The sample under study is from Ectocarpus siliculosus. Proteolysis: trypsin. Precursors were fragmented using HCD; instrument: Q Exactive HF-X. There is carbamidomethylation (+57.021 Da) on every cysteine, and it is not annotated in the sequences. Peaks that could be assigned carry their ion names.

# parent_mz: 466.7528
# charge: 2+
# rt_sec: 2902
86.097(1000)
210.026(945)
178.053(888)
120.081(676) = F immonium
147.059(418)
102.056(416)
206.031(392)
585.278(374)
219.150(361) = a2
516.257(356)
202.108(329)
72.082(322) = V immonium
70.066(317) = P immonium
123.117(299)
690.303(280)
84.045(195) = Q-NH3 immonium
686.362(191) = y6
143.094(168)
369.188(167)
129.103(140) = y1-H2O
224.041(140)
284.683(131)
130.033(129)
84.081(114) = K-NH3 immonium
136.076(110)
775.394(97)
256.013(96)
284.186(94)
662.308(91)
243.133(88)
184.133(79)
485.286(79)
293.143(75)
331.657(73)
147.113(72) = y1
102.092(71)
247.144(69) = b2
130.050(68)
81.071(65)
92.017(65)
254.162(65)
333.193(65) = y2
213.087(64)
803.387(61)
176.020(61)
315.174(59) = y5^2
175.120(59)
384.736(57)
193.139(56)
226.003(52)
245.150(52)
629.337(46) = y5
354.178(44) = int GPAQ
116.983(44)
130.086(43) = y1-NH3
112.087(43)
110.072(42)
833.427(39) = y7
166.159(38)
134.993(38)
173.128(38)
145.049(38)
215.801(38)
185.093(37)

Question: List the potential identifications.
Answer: VFGPAQWK - 0.99

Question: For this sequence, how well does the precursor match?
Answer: The calculated m/z equals 466.7531; accordingly, the error equals -0.6 ppm.